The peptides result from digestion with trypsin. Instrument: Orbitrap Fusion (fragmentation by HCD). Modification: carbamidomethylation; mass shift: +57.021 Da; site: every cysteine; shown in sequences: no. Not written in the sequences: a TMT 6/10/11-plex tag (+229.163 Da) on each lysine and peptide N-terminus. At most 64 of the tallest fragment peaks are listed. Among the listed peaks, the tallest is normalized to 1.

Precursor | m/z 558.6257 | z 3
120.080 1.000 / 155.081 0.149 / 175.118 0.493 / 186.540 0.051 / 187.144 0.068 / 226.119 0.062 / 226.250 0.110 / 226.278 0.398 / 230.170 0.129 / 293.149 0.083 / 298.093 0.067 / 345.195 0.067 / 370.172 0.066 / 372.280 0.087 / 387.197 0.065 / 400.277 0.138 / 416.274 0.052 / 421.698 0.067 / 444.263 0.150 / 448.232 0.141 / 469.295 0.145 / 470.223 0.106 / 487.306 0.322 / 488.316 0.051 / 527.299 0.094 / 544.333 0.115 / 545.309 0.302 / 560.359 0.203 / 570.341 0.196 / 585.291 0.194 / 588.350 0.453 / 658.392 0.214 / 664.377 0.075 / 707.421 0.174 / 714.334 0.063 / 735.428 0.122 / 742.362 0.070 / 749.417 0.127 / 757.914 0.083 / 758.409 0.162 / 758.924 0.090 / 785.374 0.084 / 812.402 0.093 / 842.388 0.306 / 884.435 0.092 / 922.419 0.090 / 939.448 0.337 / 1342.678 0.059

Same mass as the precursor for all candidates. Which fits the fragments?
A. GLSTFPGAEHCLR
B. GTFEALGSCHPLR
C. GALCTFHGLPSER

A

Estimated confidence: 99%
Assignments:
* 175.118 = y1+
* 448.232 = y3+
* 585.291 = y4+
* 293.149 = y4++
* 714.334 = y5+
* 785.374 = y6+
* 842.388 = y7+
* 421.698 = y7++
* 939.448 = y8+
* 470.223 = y8++
* 400.277 = b2+
* 487.306 = b3+
* 588.350 = b4+
* 735.428 = b5+
* 922.419 = y8-NH3+
* 469.295 = b3-H2O+
* 570.341 = b4-H2O+
* 372.280 = a2+
* 560.359 = a4+
* 155.081 = int PG
* 226.119 = int PGA
* 120.080 = Imm-F
* 230.170 = intact tag